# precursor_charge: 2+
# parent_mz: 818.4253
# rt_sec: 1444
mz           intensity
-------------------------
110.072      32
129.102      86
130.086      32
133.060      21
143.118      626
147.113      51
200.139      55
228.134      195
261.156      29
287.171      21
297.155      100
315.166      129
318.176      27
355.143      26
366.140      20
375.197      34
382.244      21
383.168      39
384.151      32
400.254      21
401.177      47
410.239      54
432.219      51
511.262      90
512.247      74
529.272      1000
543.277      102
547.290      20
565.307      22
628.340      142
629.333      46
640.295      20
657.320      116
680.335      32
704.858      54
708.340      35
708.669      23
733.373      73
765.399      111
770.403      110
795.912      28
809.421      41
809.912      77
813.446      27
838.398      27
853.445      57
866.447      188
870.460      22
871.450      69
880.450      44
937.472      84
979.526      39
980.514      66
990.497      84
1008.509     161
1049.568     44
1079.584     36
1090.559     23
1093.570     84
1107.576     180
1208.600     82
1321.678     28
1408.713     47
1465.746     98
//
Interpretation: (cam)-IGSLDNITHVPGGGNK
Confidence: 0.85
Close rivals: another sequence or form [0.15]
Share of listed intensity explained: 87%; Bonds covered: 15 of 15; Source protein: Microtubule-associated protein tau (MAPT, P10636); Precursor neutral mass: 1634.836 Da; Residues whose order the peaks leave open: none
Peak annotations:
147.113	y_1
261.156	y_2
318.176	y_3
375.197	y_4
432.219	y_5
529.272	y_6
628.340	y_7
765.399	y_8
866.447	y_9
979.526	y_10
1093.570	y_11
547.290	y_11^2
1208.600	y_12
1321.678	y_13
1408.713	y_14
704.858	y_14^2
1465.746	y_15
733.373	y_15^2
228.134	b_2
315.166	b_3
543.277	b_5
657.320	b_6
770.403	b_7
871.450	b_8
1008.509	b_9
1107.576	b_10
129.102	y_1-18
130.086	y_1-17
512.247	y_6-17
297.155	b_3-18
410.239	b_4-18
640.295	b_6-17
853.445	b_8-18
990.497	b_9-18
1090.559	b_10-17
143.118	a_1
200.139	a_2
287.171	a_3
980.514	a_9
1079.584	a_10
809.421	prec-18^2
809.912	prec-17^2
383.168	internal-PGGGN
110.072	imm. H

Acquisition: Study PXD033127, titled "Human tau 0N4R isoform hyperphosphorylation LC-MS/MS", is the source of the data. The sample was taken from Homo sapiens. Experimental condition: material: recombinant tau 0N4R protein; genotype: wild type tau; treatment: PKA then GSK-3beta phosphorylation. The sample was digested using trypsin. For these measurements the instrument was Q Exactive.